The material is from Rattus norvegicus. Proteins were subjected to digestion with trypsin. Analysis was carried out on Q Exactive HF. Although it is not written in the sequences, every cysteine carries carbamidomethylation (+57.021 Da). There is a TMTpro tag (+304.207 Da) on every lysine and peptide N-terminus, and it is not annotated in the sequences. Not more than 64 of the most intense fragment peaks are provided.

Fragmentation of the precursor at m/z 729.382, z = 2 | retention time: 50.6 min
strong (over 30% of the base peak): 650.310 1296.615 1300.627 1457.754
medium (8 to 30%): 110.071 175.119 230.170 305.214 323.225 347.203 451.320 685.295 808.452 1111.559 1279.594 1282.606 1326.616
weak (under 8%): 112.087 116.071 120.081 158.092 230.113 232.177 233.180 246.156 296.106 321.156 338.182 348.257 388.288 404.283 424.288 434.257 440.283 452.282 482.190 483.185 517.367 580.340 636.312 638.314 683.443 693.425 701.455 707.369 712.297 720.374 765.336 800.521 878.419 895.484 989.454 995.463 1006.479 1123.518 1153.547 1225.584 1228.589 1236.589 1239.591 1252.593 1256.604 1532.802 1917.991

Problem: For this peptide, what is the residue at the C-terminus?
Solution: Arginine, i.e. R.

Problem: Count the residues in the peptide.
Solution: Residues: 10.

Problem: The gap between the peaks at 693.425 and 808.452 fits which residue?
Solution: The peaks are 115.027 apart, matching aspartate (D) with residue mass 115.027.

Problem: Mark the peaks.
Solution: 112.087 is imm R-NH3; 120.081 is imm F; 158.092 is y1-NH3; 175.119 is y1; 246.156 is y2; 305.214 is tag ion; 347.203 is y3; 424.288 is a1; 452.282 is b1; 580.340 is b2; 650.310 is y6; 693.425 is b3; 720.374 is parent-H2O++; 765.336 is y7; 808.452 is b4; 878.419 is y8; 895.484 is b5; 989.454 is y9-NH3; 1006.479 is y9; 1111.559 is b7; 1457.754 is parent

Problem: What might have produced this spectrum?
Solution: FQLDSTDTAR (0.99)

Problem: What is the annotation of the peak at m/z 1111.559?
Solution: Identity of m/z 1111.559: b7 - the first 7 residues (FQLDSTD), charge 1+.